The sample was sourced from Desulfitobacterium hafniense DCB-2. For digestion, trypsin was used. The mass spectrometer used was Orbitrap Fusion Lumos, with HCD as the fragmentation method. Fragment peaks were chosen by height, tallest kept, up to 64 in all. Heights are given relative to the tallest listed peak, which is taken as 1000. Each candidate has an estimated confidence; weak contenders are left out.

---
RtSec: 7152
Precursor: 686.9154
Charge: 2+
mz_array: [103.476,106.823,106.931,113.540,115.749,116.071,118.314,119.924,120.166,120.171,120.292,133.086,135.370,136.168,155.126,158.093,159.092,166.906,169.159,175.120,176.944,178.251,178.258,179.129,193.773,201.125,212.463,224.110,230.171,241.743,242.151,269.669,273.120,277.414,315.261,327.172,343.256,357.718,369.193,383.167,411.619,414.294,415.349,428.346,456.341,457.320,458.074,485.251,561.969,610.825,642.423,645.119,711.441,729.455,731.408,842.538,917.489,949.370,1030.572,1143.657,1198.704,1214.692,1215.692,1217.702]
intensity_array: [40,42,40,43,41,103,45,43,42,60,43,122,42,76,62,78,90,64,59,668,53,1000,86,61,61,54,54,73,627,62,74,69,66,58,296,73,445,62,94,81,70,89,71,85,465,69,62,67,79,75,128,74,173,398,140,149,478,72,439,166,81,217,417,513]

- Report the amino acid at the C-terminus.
  Arginine, i.e. R.

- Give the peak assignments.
  - 175.120: y1 +R
- 731.408: y6
- 917.489: y7 +W
- 1030.572: y8 +I
- 343.256: b1 +[TMT6plex]-L
- 456.341: b2 +I
- 642.423: b3 +W
- 729.455: b4 +S
- 842.538: b5 +I
- 1198.704: b8 +LQD
- 158.093: y1-NH3
- 273.120: y2-NH3
- 711.441: b4-H2O
- 315.261: a1
- 428.346: a2
- 201.125: internal SI
- 242.151: internal LQ
- 159.092: imm. W
- 230.171: whole tag

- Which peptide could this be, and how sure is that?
  [TMT6plex]-LIWSILQDR (confident)